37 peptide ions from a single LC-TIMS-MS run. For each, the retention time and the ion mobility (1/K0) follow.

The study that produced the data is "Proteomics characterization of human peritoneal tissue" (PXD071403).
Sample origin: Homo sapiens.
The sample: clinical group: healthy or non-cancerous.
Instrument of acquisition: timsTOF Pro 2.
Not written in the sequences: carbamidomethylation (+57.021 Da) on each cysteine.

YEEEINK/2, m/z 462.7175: 10.7 min, 1/K0 0.804
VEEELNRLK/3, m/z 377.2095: 14.9 min, 1/K0 0.712
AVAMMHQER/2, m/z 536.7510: 5.8 min, 1/K0 0.877
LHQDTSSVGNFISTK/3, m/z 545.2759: 28.7 min, 1/K0 0.791
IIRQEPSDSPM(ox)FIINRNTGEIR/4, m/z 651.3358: 36.7 min, 1/K0 0.910
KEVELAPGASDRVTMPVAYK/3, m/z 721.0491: 35.4 min, 1/K0 0.891
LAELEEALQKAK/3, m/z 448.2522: 38.6 min, 1/K0 0.777
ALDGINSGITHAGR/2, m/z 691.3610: 21.7 min, 1/K0 0.994
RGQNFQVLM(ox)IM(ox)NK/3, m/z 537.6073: 30.4 min, 1/K0 0.807
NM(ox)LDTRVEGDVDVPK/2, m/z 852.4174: 27.7 min, 1/K0 1.126
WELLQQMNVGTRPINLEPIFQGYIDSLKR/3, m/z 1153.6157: 86.0 min, 1/K0 1.177
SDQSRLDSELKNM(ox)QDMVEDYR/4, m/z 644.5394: 44.4 min, 1/K0 0.871
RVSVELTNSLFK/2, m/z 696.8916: 46.5 min, 1/K0 0.982
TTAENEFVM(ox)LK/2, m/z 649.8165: 36.9 min, 1/K0 0.945
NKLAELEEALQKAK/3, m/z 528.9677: 50.6 min, 1/K0 0.821
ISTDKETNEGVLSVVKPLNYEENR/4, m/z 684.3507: 46.7 min, 1/K0 0.913
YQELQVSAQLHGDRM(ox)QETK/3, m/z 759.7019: 20.9 min, 1/K0 0.943
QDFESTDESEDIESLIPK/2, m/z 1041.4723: 69.1 min, 1/K0 1.156
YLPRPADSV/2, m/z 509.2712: 24.0 min, 1/K0 0.850
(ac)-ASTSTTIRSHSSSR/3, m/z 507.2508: 6.0 min, 1/K0 0.769
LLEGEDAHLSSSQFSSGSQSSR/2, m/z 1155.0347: 30.2 min, 1/K0 1.239
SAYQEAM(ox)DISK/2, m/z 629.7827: 20.9 min, 1/K0 0.919
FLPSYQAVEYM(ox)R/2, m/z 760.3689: 44.5 min, 1/K0 0.976
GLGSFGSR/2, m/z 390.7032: 18.3 min, 1/K0 0.751
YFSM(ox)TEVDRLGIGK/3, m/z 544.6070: 41.3 min, 1/K0 0.827
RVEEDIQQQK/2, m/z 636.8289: 5.4 min, 1/K0 0.921
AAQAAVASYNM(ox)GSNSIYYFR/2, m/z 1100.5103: 50.7 min, 1/K0 1.203
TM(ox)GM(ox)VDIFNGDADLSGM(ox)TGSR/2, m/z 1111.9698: 50.6 min, 1/K0 1.197
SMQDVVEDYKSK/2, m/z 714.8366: 26.9 min, 1/K0 1.023
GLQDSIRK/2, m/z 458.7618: 8.0 min, 1/K0 0.804
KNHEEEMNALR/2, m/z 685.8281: 6.4 min, 1/K0 0.930
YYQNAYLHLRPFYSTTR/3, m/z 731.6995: 47.9 min, 1/K0 0.934
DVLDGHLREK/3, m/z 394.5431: 14.5 min, 1/K0 0.709
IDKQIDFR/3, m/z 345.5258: 16.9 min, 1/K0 0.705
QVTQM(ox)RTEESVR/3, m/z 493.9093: 5.1 min, 1/K0 0.790
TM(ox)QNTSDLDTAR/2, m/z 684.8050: 7.6 min, 1/K0 0.946
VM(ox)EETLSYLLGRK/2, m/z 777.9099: 50.8 min, 1/K0 1.066